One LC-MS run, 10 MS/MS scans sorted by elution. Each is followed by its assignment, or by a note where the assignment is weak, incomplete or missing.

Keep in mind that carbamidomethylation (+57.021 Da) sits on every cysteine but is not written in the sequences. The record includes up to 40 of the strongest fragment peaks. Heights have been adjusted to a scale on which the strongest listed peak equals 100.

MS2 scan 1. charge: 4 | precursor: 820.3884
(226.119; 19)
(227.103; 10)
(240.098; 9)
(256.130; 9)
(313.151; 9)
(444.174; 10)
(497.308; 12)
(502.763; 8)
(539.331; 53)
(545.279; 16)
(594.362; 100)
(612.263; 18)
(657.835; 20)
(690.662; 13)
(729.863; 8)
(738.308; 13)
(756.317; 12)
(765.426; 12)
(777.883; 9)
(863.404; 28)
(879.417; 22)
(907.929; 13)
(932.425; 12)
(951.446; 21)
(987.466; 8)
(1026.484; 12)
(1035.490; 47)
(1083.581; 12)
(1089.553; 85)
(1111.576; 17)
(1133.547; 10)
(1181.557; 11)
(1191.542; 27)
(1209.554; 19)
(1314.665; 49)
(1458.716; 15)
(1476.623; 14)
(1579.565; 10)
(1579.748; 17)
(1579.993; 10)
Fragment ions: y6 = 594.36; y10 = 1089.55; b5-H3PO4 = 539.33; y12 = 1314.67; y21 2+ = 1035.49; b7 = 863.40; b11-H2O = 1191.54; y17 2+ = 879.42; y19 2+ = 951.45; y12 2+ = 657.84; b11 = 1209.55; internal PQ = 226.12; b11-H3PO4 = 1111.58; y10 2+ = 545.28; y14 = 1458.72; y21 3+ = 690.66; y18 2+ = 907.93; b7-H3PO4 = 765.43; b8-H2O = 932.43; y5 = 497.31; y21-H2O 2+ = 1026.48; a11 = 1181.56; internal PSDGS = 444.17; internal PE = 227.10; internal SPQ = 313.15; internal SAP = 256.13; y14 2+ = 729.86
Proposed peptides:
1. SLRS(ph)LPESTSAPASGPSDGSPQPCTHPPGPVK 70%
2. S(ph)LRSLPESTSAPASGPSDGSPQPCTHPPGPVK 20%
The doubt is over which residue is modified.
From protein: NF-kappa-B inhibitor epsilon (NFKBIE, O00221)
Taxon: Homo sapiens

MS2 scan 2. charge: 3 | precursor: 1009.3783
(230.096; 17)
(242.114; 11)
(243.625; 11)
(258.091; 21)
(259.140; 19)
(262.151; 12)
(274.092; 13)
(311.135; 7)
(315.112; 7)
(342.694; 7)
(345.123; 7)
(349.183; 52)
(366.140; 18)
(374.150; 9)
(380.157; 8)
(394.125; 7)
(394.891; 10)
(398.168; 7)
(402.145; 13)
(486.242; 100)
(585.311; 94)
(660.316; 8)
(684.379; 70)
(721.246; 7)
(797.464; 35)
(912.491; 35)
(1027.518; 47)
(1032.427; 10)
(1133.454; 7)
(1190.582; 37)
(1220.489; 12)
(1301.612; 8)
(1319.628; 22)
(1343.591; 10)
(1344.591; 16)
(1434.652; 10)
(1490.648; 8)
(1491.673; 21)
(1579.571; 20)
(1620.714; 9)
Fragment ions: y4 = 486.24; y5 = 585.31; y6 = 684.38; y3 = 349.18; y9 = 1027.52; y10 = 1190.58; y7 = 797.46; y8 = 912.49; y11 = 1319.63; y13 = 1491.67; internal PC = 258.09; internal PC-CO = 230.10; b4 = 402.15; y2 = 262.15; y23-H3PO4 2+ = 1220.49; b3 = 242.11; y4 2+ = 243.63; y12 = 1434.65; y19-H3PO4 2+ = 1032.43; a4 = 374.15; y14 = 1620.71; y11 2+ = 660.32; y11-H2O = 1301.61; internal YDD = 394.13; internal PCS = 345.12; y21-H3PO4 2+ = 1133.45; y6 2+ = 342.69; internal GPC = 315.11
Proposed peptides:
1. SGPCSSSSDS(ph)DSGDEGDEYDDIVVHSSR 50%
2. SGPCSSSSDSDS(ph)GDEGDEYDDIVVHSSR 40%
3. SGPCSSSS(ph)DSDSGDEGDEYDDIVVHSSR 5%
The doubt is over which residue is modified.
From protein: NF-kappa-B inhibitor beta (NFKBIB, Q15653)
Taxon: Homo sapiens

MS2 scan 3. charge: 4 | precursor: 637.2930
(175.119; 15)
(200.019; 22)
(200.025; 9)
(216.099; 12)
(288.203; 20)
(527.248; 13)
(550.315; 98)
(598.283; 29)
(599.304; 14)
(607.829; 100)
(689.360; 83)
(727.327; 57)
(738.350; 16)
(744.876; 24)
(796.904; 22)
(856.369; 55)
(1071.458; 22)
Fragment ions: y11-H3PO4 2+ = 607.83; y10-H3PO4 2+ = 550.32; y12-H3PO4 2+ = 689.36; b7 = 727.33; b8 = 856.37; b6 = 598.28; b10 = 1071.46; y14-H3PO4 2+ = 796.90; y2 = 288.20; y12 2+ = 738.35; y1 = 175.12; y10 2+ = 599.30; b5 = 527.25; internal SQ = 216.10
Proposed peptides:
1. KGPDEAEESQYDSGIESLRS(ph)LR 35%
2. KGPDEAEESQYDS(ph)GIESLRSLR 30%
3. KGPDEAEESQYDSGIES(ph)LRSLR 25%
The doubt is over which residue is modified.
From protein: NF-kappa-B inhibitor epsilon (NFKBIE, O00221)
Taxon: Homo sapiens

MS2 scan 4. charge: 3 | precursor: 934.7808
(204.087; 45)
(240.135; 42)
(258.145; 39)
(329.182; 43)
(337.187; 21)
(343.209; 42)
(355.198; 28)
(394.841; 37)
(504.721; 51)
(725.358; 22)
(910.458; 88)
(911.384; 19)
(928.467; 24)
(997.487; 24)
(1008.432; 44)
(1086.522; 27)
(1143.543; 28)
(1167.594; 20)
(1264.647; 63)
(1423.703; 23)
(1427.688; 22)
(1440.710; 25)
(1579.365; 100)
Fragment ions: y9-H3PO4 = 910.46; y13-H3PO4 = 1264.65; y9 2+ = 504.72; y9 = 1008.43; b4 = 329.18; b3-H2O = 240.14; y3 = 343.21; b3 = 258.15; internal GPSL = 355.20; b12 = 1143.54; b11 = 1086.52; b15 = 1440.71; y12-H3PO4 = 1167.59; y8 = 911.38
Proposed peptides:
1. ASVAVSSFEHAGPSLPGLSPGACS(ph)LPAR 90%
Monoisotopic mass: 2801.3208 Da
From protein: Rho guanine nucleotide exchange factor 40 (ARHGEF40, Q8TER5)
Taxon: Homo sapiens
Residues the ladder does not order: A1-V3, V5-A11, P13-L15, P16-S19, G21-L25, P26-R28

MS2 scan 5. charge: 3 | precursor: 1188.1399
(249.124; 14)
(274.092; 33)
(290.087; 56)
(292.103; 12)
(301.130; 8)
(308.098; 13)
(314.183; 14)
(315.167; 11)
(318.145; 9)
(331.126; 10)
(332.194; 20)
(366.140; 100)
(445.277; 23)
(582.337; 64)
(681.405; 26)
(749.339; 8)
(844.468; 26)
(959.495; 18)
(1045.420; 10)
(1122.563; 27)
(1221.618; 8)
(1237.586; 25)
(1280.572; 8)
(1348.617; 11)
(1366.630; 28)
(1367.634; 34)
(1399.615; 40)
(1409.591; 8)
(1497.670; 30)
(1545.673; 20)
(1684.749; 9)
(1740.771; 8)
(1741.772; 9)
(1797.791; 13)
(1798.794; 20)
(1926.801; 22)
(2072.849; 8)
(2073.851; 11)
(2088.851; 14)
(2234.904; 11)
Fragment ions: y5 = 582.34; y11 isotope = 1367.63; y12 = 1497.67; y11 = 1366.63; y9 = 1122.56; y6 = 681.41; y7 = 844.47; y10 = 1237.59; y4 = 445.28; y3 = 332.19; y15 isotope = 1798.79; y8 = 959.50; y3-H2O = 314.18; b2 = 249.12; y15 = 1797.79; y3-NH3 = 315.17; y11-H2O = 1348.62; internal SQD = 331.13; b10-H3PO4 = 1045.42; b3-H2O = 318.15; y14 isotope = 1741.77; internal GGW = 301.13; y12 2+ = 749.34; y14 = 1740.77
Proposed peptides:
1. FTSQDS(ph)PDGQYENSEGGWMEDYDYVHLQGK 80%
2. FTS(ph)QDSPDGQYENSEGGWMEDYDYVHLQGK 10%
3. FTSQDSPDGQYENS(ph)EGGWMEDYDYVHLQGK 5%
The doubt is over which residue is modified.
From protein: Breast cancer anti-estrogen resistance protein 1 (BCAR1, P56945)
Taxon: Homo sapiens

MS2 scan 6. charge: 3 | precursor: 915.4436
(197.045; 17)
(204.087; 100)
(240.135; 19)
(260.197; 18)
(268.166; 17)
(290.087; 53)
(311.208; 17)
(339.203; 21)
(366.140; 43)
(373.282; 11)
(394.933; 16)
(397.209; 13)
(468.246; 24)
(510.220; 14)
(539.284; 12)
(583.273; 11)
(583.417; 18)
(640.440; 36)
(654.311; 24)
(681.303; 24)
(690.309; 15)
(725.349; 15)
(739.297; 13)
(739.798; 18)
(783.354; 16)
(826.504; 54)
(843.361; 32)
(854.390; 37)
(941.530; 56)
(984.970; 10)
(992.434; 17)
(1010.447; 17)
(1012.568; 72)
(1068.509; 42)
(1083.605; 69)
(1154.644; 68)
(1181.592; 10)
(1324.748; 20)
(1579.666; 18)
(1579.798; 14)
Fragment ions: y10 = 1012.57; y11 = 1083.61; y12 = 1154.64; y9 = 941.53; y8 = 826.50; b9 = 854.39; y6 = 640.44; b7 = 654.31; b5 = 468.25; b4 = 339.20; y14 = 1324.75; b3 = 240.14; y2 = 260.20; y5 = 583.42; a4 = 311.21; b11-H3PO4 = 1010.45; internal PAV = 268.17; b8 = 725.35; internal PAVE = 397.21; b6 = 539.28; y3 = 373.28; internal PAVEAD = 583.27
Proposed peptides:
1. APAVEADAESS(ph)PSQGLAAADGEGPLLLK 75%
2. APAVEADAESSPS(ph)QGLAAADGEGPLLLK 10%
3. APAVEADAES(ph)SPSQGLAAADGEGPLLLK 10%
The doubt is over which residue is modified.
From protein: DDB1- and CUL4-associated factor 12-like protein 1 (DCAF12L1, Q5VU92)
Taxon: Homo sapiens

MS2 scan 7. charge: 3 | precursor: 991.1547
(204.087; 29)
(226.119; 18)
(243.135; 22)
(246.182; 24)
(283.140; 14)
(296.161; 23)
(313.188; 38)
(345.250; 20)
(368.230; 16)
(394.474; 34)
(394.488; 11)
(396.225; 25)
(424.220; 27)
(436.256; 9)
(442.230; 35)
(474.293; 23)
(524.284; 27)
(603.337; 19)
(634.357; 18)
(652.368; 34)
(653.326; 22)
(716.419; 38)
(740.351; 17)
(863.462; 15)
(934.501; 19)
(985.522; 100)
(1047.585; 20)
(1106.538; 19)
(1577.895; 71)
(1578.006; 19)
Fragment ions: y9 = 985.52; b3 = 313.19; y6 = 716.42; b4 = 442.23; b6 = 652.37; b4-H2O = 424.22; internal PQGIQ = 524.28; internal LPQG = 396.23; y2 = 246.18; b3-NH3 = 296.16; y4 = 474.29; internal PQGIQE = 653.33; internal LE = 243.14; y3 = 345.25; b10 = 1047.59; y5 = 603.34; b9 = 934.50; b6-H2O = 634.36; internal PQ = 226.12; internal PQG = 283.14; internal PLPQ = 436.26
Proposed peptides:
1. QALEPLPQGIQESLNNSS(ph)PGDLEEVVK 65%
2. QALEPLPQGIQESLNNS(ph)SPGDLEEVVK 15%
3. QALEPLPQGIQES(ph)LNNSSPGDLEEVVK 5%
The doubt is over which residue is modified.
From protein: YY1-associated protein 1 (YY1AP1, Q9H869)
Taxon: Homo sapiens

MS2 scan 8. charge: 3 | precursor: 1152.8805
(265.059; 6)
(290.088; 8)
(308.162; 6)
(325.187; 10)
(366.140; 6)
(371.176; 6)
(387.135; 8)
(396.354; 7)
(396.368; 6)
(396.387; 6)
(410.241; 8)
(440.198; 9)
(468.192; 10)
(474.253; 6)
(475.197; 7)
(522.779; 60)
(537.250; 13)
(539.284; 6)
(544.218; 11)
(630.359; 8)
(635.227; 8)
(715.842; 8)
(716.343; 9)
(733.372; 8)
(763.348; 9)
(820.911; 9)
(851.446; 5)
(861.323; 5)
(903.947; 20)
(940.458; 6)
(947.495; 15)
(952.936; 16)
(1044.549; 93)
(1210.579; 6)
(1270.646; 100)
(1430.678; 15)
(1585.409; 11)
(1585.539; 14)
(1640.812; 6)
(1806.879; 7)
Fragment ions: y12 = 1270.65; y10 = 1044.55; y10 2+ = 522.78; y17-H3PO4 2+ = 903.95; y17 2+ = 952.94; y9 = 947.50; y13 = 1430.68; y13 2+ isotope = 716.34; y15 2+ = 820.91; internal PS(ph)PLC = 635.23; y13 2+ = 715.84; internal CPE = 387.14; y6 = 630.36; b5 = 410.24; y17-H3PO4 = 1806.88; internal PS(ph)PL = 475.20; y9 2+ = 474.25; internal PS(ph) = 265.06; internal PLC = 371.18; internal PLAQE = 539.28; y15 = 1640.81; b9 = 940.46
Proposed peptides:
1. GAPLAQELCSESIPVPS(ph)PLCPEPPGYTGPVTR 90%
Monoisotopic mass: 3455.6142 Da
From protein: Kinesin-like protein KIF18B (KIF18B, Q86Y91)
Taxon: Homo sapiens
Residues the ladder does not order: G1-A5, Q6-C9, S10-V15, P16-S17, P18-L19, P21-E22, P24-Y26, T27-R32

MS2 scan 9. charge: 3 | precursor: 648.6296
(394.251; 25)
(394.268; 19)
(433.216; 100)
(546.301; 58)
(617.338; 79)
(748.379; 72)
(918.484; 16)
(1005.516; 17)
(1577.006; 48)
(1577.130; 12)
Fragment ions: y4 = 433.22; y6 = 617.34; y7 = 748.38; y5 = 546.30; y10 = 1005.52; y9 = 918.48
Proposed peptides:
1. SSLNSS(ph)PWSGLMALGNSR 50%
2. SSLNS(ph)SPWSGLMALGNSR 15%
3. SS(ph)LNSSPWSGLMALGNSR 10%
4. S(ph)SLNSSPWSGLMALGNSR 10%
The doubt is over which residue is modified.
From protein: Dolichyl-diphosphooligosaccharide--protein glycosyltransferase subunit STT3B (STT3B, Q8TCJ2)
Taxon: Homo sapiens

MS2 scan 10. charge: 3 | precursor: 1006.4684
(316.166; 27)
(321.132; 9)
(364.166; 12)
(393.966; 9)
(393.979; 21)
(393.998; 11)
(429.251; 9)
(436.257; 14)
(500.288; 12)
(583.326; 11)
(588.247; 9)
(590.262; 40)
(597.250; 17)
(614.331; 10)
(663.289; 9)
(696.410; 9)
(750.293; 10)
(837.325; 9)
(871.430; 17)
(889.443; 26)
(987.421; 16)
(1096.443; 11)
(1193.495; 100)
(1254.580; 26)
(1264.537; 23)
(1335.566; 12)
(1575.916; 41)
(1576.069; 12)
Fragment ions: y11 = 1193.50; y5 = 590.26; internal PAF = 316.17; b12 = 1254.58; b9-H3PO4 = 889.44; y12 = 1264.54; y11 2+ = 597.25; b9 = 987.42; internal PLAPG = 436.26; internal PAFLA = 500.29; y13 = 1335.57; y3 = 364.17; y10 = 1096.44; internal PGLPAF = 583.33; y6 = 750.29; y11-H2O 2+ = 588.25; y7 = 837.33; internal LPAF = 429.25
Proposed peptides:
1. QEPSS(ph)PPLAPGLPAFLAAPGTTSCPECGK 70%
2. QEPS(ph)SPPLAPGLPAFLAAPGTTSCPECGK 20%
The doubt is over which residue is modified.
From protein: Zinc finger protein 444 (ZNF444, Q8N0Y2)
Taxon: Homo sapiens

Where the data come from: In terms of species, the sample is from Homo sapiens. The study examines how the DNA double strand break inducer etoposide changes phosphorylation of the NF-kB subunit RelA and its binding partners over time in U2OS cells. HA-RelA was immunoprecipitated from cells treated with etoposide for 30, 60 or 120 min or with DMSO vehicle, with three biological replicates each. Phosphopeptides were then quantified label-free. Sample details: strain: U2OS; material: cells; genotype: stable HA-RelA expression; treatment: etoposide; dose: 50 µM; time: 120 min; medium: DMEM with 10% FBS; extract: anti-HA RelA immunoprecipitation, TiO2 phosphopeptide enrichment. Proteolysis: trypsin. Mass spectrometer Q Exactive HF, fragmentation HCD.